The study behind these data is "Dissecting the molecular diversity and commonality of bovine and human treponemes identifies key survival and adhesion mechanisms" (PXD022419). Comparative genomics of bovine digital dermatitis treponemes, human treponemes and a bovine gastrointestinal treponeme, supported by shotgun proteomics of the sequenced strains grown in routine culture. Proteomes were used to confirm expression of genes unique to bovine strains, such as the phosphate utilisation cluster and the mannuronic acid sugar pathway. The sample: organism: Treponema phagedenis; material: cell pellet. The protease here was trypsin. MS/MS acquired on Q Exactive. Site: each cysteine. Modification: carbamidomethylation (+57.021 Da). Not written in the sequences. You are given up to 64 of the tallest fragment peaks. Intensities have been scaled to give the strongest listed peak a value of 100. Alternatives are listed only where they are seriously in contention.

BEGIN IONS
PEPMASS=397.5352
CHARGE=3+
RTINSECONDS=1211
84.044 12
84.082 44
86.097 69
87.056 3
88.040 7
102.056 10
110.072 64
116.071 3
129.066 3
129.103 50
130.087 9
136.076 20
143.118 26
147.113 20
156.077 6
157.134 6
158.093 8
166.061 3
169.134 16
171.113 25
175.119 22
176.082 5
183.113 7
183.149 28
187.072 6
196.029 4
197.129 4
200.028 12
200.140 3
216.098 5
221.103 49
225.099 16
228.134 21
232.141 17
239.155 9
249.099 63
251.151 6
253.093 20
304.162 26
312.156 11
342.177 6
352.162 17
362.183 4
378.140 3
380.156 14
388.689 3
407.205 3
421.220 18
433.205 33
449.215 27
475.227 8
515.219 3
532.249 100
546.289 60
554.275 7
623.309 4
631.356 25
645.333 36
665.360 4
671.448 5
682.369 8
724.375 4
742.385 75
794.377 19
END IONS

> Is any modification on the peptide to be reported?
No modifications to list.

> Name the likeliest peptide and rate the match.
1. PVDHPLGGGEGR - 0.99

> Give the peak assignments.
532.25 [y6], 742.39 [y8], 86.10 [imm L/I], 110.07 [imm H], 645.33 [y7], 449.22 [b4], 175.12 [y1], 228.13 [int LGG], 421.22 [a4], 232.14 [y2], 352.16 [int VDH], 169.13 [a2], 84.04 [imm E-H2O], 312.16 [b3], 102.06 [imm E], 475.23 [y5], 158.09 [y1-NH3], 88.04 [imm D], 197.13 [b2], 724.38 [y8-H2O], 515.22 [y6-NH3]

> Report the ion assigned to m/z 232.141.
At m/z 232.141: y2, corresponding to the last 2 residues (GR), charge 1+.

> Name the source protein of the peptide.
Large ribosomal subunit protein uL2 (rplB, A0A0B7GXP4, Treponema phagedenis), residues 227 to 238; it is shared, with other genes numbering 1.